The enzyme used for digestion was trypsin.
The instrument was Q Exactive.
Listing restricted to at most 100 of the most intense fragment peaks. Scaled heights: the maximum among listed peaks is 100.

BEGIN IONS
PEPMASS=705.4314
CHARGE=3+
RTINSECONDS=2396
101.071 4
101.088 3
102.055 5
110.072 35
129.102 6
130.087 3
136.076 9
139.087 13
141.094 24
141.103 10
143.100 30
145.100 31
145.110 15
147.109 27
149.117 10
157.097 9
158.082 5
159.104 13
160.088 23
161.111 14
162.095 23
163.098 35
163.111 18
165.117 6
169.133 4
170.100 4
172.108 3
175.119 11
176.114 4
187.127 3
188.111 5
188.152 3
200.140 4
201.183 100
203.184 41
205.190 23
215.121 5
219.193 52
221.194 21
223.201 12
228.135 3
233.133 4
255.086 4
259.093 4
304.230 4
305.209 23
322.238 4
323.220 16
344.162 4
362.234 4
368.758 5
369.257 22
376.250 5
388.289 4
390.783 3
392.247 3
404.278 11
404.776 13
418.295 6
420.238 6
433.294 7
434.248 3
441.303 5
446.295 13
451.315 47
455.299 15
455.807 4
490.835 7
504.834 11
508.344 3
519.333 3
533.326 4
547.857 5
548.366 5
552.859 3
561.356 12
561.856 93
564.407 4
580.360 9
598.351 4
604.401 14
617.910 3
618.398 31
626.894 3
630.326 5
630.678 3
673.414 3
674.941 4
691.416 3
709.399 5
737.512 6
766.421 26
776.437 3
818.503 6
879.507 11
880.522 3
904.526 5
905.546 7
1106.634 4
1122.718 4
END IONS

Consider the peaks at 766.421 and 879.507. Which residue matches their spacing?
Peak-to-peak difference 113.086; matches leucine or isoleucine (L/I), residue mass 113.084.

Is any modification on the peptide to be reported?
Yes, specifically an iTRAQ 8-plex tag on the N-terminus, an iTRAQ 8-plex tag on K1 and an iTRAQ 8-plex tag on K11.

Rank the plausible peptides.
[+304.2054]-K[+304.2054]ATVNLLGEEK[+304.2054], high, 99%

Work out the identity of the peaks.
[(102.055, "imm E"), (305.209, "whole tag"), (369.257, "b1^2"), (404.776, "b2^2"), (446.295, "b3-H2O^2"), (451.315, "y1"), (455.299, "b3^2"), (504.834, "b4^2"), (552.859, "b5-H2O^2"), (561.856, "b5^2"), (580.360, "y2"), (618.398, "b6^2"), (674.941, "b7^2"), (709.399, "y3"), (737.512, "b1"), (766.421, "y4"), (879.507, "y5"), (1106.634, "y7"), (1122.718, "b5")]

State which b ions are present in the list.
b1, b2, b3, b4, b5, b6 and b7.